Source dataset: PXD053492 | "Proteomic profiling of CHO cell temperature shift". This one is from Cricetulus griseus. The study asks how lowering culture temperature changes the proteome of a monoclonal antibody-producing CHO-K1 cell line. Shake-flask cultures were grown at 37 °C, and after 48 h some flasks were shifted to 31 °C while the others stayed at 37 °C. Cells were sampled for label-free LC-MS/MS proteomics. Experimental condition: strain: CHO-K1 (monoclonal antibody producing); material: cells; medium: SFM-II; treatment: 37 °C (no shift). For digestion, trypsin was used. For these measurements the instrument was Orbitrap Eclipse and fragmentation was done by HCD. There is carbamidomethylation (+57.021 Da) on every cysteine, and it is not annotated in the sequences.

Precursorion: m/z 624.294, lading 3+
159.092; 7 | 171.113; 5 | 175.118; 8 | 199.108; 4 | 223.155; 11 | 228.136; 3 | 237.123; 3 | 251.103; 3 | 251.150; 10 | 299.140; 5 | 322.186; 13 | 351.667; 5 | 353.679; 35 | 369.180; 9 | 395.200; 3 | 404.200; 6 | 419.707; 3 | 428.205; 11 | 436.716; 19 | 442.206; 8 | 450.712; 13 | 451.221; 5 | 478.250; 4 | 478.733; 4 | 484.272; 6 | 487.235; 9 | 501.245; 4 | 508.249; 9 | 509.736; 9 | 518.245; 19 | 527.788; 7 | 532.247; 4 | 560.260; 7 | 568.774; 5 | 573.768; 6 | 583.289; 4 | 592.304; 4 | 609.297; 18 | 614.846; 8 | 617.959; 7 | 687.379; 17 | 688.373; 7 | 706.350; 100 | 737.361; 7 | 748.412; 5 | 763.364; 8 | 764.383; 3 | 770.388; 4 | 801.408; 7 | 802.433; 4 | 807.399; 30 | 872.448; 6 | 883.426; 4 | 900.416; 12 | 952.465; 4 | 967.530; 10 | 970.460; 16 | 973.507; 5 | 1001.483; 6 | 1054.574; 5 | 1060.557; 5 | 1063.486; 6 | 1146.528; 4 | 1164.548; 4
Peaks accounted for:
ion	m/z
y1 +R	175.12
y9	967.53
y9++	484.27
y10 +S	1054.57
y10++	527.79
y11++ +E	592.30
y15++	770.39
Shortlist:
1. NGCGGEIESPASSTHVLR (confidence 90%)
Modifications: only the fixed ones; Theoretical neutral mass: 1869.8639 Da; Intensity explained: 7%; Order not shown by the fragments: N1-C3, G4-I7, P10-L17
Probable second peptide in the scan: HIKENDYYTPTGEFR (3+), giving b2 251.15, y2 322.19, y4 508.25, y5 609.30, y6 706.35, b6 737.36, y7 807.40, b7 900.42, y8 970.46, b8 1063.49